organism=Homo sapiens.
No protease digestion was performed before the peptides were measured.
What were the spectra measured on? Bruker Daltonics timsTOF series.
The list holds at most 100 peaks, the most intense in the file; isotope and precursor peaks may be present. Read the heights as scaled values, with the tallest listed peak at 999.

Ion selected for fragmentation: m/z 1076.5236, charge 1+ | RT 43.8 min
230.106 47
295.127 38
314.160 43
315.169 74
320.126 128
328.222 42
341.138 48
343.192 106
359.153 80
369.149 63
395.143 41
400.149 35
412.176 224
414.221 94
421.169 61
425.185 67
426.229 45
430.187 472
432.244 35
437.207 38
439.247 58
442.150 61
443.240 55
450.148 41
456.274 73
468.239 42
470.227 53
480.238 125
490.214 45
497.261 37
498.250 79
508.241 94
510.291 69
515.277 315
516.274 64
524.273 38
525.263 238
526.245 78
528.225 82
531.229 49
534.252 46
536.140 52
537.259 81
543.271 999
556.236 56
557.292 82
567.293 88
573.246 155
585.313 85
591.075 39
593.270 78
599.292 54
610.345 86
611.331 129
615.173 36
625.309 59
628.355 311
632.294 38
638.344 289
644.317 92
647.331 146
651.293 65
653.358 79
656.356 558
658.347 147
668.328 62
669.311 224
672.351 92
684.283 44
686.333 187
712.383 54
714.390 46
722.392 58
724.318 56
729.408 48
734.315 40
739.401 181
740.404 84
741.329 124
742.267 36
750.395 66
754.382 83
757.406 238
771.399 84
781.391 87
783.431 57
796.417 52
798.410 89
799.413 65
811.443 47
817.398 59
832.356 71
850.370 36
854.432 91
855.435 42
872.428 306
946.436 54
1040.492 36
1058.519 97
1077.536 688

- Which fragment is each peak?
  320.126 is y2 | 421.169 is y3 | 534.252 is y4 | 647.331 is y5 | 430.187 is b4 | 543.271 is b5 | 656.356 is b6 | 757.406 is b7 | 872.428 is b8 | 412.176 is b4-H2O | 525.263 is b5-H2O | 526.245 is b5-NH3 | 638.344 is b6-H2O | 739.401 is b7-H2O | 854.432 is b8-H2O | 515.277 is a5 | 628.355 is a6 | 729.408 is a7 | 1058.519 is precursor-H2O | 328.222 is internal ILT | 341.138 is internal ETQ-H2O | 343.192 is internal TQI | 359.153 is internal ETQ | 443.240 is internal ILTD | 456.274 is internal TQIL | 516.274 is a5 isotope | 740.404 is b7-H2O isotope | 855.435 is b8-H2O isotope

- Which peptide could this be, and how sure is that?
  AETQILTDW
Estimated probability: 99%

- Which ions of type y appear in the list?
  y2, y3, y4 and y5.

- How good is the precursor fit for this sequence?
  Theoretical m/z 1076.5259; mass error -2.1 ppm.

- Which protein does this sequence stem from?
  Transcriptional adapter 3 (TADA3, O75528), residues 66 to 74.